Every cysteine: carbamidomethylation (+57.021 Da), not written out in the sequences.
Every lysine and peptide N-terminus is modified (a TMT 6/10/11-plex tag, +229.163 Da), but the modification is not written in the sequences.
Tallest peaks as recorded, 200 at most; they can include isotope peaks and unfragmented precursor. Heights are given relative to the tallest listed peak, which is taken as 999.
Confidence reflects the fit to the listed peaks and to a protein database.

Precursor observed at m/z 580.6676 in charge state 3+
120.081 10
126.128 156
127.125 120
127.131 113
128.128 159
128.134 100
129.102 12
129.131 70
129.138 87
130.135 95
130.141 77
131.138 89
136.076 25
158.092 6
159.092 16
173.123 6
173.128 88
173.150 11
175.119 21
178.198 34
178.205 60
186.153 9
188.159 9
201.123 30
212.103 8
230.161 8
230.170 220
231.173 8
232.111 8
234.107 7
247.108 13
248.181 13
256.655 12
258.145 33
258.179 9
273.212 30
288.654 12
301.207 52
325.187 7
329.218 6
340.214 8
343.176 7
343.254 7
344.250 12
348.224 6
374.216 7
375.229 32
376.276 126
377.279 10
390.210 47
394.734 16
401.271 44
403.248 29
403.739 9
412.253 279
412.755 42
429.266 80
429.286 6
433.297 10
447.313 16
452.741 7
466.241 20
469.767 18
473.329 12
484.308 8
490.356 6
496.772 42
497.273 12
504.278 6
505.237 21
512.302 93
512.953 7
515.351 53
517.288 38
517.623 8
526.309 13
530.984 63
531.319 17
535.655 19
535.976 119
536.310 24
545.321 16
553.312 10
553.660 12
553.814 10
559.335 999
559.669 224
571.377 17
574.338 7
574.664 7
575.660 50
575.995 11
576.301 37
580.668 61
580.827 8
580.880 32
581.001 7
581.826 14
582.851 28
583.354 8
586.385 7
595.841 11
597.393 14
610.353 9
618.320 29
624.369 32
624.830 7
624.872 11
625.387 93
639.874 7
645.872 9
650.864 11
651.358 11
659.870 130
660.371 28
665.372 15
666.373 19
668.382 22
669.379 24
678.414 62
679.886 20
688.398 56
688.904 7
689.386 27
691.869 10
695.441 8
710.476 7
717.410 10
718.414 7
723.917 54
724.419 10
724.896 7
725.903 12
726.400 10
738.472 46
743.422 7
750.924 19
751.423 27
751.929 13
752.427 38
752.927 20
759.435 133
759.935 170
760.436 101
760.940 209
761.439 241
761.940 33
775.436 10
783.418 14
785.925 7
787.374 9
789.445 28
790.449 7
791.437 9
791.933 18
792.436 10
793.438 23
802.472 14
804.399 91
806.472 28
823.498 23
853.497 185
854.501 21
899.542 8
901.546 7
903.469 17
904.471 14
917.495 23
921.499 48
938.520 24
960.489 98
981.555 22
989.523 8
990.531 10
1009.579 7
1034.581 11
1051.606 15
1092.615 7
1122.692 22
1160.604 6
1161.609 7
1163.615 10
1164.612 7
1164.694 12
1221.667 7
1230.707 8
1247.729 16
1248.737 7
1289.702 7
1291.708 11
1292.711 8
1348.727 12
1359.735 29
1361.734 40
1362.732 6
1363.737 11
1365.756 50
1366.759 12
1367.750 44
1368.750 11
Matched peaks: 376.276 y1 +K | 695.441 y3 +YR | 348.224 y3^2 | 823.498 y4 +Q | 412.253 y4^2 | 938.520 y5 +D | 469.767 y5^2 | 1051.606 y6 +L | 526.309 y6^2 | 1164.694 y7 +L | 582.851 y7^2 | 301.207 b1 +A | 429.266 b2 +Q | 576.301 b3 +M[Oxidation] | 689.386 b4 +L | 802.472 b5 +L | 917.495 b6 +D | 515.351 y2-NH3 | 258.179 y2-NH3^2 | 678.414 y3-NH3 | 806.472 y4-NH3 | 403.739 y4-NH3^2 | 921.499 y5-NH3 | 1034.581 y6-NH3 | 574.338 y7-NH3^2 | 1247.729 y8-CH4SO | 512.302 b3-CH4SO | 625.387 b4-CH4SO | 738.472 b5-CH4SO | 853.497 b6-CH4SO | 981.555 b7-CH4SO | 273.212 a1 | 401.271 a2 | 559.335 precursor-CH4SO^3 | 574.664 precursor-H2O^3 | 580.668 precursor^3 | 136.076 Y immonium | 230.170 intact tag | 126.128 tag reporter | 127.125 tag reporter | 127.131 tag reporter | 128.128 tag reporter | 128.134 tag reporter | 129.131 tag reporter | 129.138 tag reporter | 130.135 tag reporter | 130.141 tag reporter | 131.138 tag reporter | 231.173 intact tag M+1 | 377.279 y1 M+1 | 412.755 y4^2 M+1 | 559.669 precursor-CH4SO^3 M+1 | 581.001 precursor^3 M+1 | 583.354 y7^2 M+1 | 854.501 b6-CH4SO M+1 | 1248.737 y8-CH4SO M+1
Proposed peptide: AQM[Oxidation]LLDQYRK
How sure: firm
Mods: oxidation on M3
Matched intensity: 54%
Backbone bonds with an ion: 8 of 9
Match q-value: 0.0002
Species: Mus musculus

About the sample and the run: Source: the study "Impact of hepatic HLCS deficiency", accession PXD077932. The material is from Mus musculus. Conditions of this sample: run type: fraction series; material: liver; genotype: Hlcs floxed; time: 24 h fasted; tmt mix: eGFP-injected control and iCre-injected Hlcs liver knockout; fraction: 10. The digesting enzyme was trypsin. MS instrument: Orbitrap Fusion Lumos | fragmentation: HCD.